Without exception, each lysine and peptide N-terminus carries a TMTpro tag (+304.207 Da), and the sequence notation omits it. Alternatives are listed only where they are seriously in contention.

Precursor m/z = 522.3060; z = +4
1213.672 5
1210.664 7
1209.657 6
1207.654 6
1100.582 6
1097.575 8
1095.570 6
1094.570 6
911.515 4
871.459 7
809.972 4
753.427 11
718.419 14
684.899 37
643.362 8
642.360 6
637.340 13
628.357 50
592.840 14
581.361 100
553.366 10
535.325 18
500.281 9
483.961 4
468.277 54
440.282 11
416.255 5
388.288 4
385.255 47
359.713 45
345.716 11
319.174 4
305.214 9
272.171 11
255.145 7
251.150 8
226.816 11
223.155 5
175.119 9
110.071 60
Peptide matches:
* YLHLADKHDLPR - 0.99
PTMs: only the fixed ones
Chemical formula: C83[13C]14H154N22[15N]4O24
Monoisotopic mass: 2085.1980 Da
Precursor neutral mass: 2085.195 Da
Order not fixed by the main ion series: none
Peak annotations:
1213.672 5 unassigned
1210.664 7 unassigned
1209.657 6 unassigned
1207.654 6 unassigned
1100.582 6 unassigned
1097.575 8 unassigned
1095.570 6 unassigned
1094.570 6 unassigned
911.515 4 unassigned
871.459 7 unassigned
809.972 4 y11++
753.427 11 y10++
718.419 14 b3
684.899 37 y9++
643.362 8 unassigned
642.360 6 unassigned
637.340 13 y5
628.357 50 y8++
592.840 14 y7++
581.361 100 b2
553.366 10 a2
535.325 18 y6++
500.281 9 y4
483.961 4 b7+++
468.277 54 b1
440.282 11 a1
416.255 5 b4++
388.288 4 unassigned
385.255 47 y3
359.713 45 b3++
345.716 11 unassigned
319.174 4 y5++
305.214 9 cleaved tag
272.171 11 y2
255.145 7 y2-NH3
251.150 8 int LH
226.816 11 unassigned
223.155 5 int LH-CO
175.119 9 y1
110.071 60 immonium H

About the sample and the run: The digest was prepared with trypsin. Note that the instrument was Orbitrap Fusion Lumos.